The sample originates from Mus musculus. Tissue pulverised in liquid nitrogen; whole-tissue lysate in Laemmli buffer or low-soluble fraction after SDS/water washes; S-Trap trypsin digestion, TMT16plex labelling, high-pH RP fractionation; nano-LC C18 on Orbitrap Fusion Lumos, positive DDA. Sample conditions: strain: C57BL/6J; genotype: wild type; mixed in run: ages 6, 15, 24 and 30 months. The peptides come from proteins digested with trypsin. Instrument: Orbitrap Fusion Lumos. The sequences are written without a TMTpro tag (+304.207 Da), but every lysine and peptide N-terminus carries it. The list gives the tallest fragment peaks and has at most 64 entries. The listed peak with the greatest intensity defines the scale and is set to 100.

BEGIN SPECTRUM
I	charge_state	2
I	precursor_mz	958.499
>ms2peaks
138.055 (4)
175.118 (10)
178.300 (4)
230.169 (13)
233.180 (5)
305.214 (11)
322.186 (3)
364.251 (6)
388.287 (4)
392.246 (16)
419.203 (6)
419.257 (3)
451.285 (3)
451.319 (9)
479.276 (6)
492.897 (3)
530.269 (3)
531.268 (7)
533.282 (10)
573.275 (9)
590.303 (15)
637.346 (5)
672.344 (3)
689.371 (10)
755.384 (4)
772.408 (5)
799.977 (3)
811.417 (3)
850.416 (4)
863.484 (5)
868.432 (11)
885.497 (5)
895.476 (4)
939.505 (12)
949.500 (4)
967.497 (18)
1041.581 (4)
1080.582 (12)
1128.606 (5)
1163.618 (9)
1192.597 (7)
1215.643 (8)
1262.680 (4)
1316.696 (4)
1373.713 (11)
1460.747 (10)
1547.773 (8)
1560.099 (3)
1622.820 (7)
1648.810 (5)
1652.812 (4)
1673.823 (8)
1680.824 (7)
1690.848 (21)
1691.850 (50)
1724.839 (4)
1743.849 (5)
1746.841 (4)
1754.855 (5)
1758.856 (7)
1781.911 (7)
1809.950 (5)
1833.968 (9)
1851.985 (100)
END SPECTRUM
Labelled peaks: [(175.12, "y1"), (322.19, "y2"), (533.28, "y4"), (590.30, "y5"), (689.37, "y6"), (392.25, "b1"), (479.28, "b2"), (637.35, "b4"), (811.42, "b6"), (868.43, "b7"), (967.50, "b8"), (1080.58, "b9"), (419.20, "y3-NH3"), (573.28, "y5-NH3"), (672.34, "y6-NH3"), (772.41, "y7-CH4SO"), (885.50, "y8-CH4SO"), (1041.58, "y10-CH4SO"), (1128.61, "y11-CH4SO"), (1215.64, "y12-CH4SO"), (1316.70, "y13-CH4SO"), (1373.71, "y14-CH4SO"), (1460.75, "y15-CH4SO"), (850.42, "b7-H2O"), (1163.62, "b10-CH4SO"), (1262.68, "b11-CH4SO"), (1724.84, "b15-NH3"), (364.25, "a1"), (451.29, "a2"), (939.51, "a8"), (305.21, "whole tag")]
Possible sequences:
  SSGTSSGVLM(ox)VGPNFR (0.99)
Elemental formula: C75[13C]7H135N21[15N]2O27S; Monoisotopic mass: 1914.9794 Da; Species: Mus musculus